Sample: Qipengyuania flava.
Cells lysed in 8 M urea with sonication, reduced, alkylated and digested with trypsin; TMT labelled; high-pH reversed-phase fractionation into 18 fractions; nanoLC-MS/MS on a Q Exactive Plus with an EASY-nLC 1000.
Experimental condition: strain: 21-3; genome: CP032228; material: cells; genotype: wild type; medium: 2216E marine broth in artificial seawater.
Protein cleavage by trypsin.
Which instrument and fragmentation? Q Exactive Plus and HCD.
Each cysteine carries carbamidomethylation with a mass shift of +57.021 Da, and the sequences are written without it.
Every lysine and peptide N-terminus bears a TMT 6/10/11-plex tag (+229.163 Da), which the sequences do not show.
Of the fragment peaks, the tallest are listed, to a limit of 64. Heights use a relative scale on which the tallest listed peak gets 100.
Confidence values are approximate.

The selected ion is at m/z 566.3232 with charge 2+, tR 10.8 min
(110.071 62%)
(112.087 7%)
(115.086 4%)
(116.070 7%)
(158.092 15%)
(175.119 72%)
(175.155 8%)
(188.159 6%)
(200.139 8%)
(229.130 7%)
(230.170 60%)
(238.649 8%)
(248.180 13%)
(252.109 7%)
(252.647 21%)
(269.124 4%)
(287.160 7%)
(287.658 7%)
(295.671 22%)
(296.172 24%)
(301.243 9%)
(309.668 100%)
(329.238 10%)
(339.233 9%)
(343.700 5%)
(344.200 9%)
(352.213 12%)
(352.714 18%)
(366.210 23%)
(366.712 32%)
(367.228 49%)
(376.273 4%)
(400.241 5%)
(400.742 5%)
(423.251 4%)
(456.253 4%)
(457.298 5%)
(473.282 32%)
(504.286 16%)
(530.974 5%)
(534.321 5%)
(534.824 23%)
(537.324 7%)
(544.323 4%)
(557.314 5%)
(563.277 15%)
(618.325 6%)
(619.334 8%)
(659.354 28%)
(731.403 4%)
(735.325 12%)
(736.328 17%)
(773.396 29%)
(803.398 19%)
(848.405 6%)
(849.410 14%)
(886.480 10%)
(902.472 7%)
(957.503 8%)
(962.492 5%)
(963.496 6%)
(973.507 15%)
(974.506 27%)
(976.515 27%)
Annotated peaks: 175.119 (y1), 473.282 (y4), 803.398 (y8), 329.238 (b1), 457.298 (b3), 544.323 (b4), 659.354 (b5), 773.396 (b6), 886.480 (b7), 158.092 (y1-NH3), 229.130 (y2-NH3), 456.253 (y4-NH3), 301.243 (a1), 557.314 (prec-H2O++), 112.087 (Imm-R-NH3), 230.170 (tag ion)
First choice: VGASDNLAR
Confidence: good, 90%
Formula: C44[13C]4H83N14[15N]O16
Monoisotopic mass: 1130.6247 Da
Cleavages seen: 7 of 8
Order not fixed by the main ion series: G2-A3